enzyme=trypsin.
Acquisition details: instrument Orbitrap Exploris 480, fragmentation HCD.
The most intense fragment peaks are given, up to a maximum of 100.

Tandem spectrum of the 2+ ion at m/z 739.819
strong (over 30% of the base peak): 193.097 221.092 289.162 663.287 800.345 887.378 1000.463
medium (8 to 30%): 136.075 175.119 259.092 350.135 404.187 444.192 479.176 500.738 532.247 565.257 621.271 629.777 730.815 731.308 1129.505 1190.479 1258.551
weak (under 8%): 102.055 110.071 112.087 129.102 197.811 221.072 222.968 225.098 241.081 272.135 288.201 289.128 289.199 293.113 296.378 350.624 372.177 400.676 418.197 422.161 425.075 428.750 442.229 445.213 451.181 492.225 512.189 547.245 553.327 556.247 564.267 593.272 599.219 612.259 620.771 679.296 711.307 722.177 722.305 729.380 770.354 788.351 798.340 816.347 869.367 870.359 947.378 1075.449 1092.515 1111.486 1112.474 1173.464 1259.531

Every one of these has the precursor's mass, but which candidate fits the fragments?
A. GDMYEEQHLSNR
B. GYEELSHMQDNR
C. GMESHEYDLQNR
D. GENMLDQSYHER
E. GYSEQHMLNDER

Option B.

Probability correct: 0.99
Assigned peaks:
102.06 imm(E)
110.07 imm(H)
112.09 imm(R-NH3)
136.08 imm(Y)
175.12 y1
193.10 a2
221.09 b2
225.10 internal SH
241.08 internal EE-H2O
259.09 internal EE
272.14 y2-NH3
289.16 y2
293.11 internal YE
350.14 b3
372.18 internal EEL
400.68 y6^2+
404.19 y3
444.19 y7^2+
451.18 a4
479.18 b4
492.23 y8-NH3^2+
500.74 y8^2+
512.19 internal HMQD
532.25 y4
556.25 y9-H2O^2+
565.26 y9^2+
620.77 y10-H2O^2+
621.27 y10-H2O^2+ isotope
629.78 y10^2+
663.29 y5
679.30 b6
711.31 y11^2+
730.82 parent-H2O^2+
731.31 parent-NH3^2+
788.35 a7
798.34 b7-H2O
800.35 y6
816.35 b7
869.37 y7-H2O
870.36 y7-NH3
887.38 y7
1000.46 y8
1075.45 b9
1111.49 y9-H2O
1112.47 y9-NH3
1129.51 y9
1190.48 b10
1258.55 y10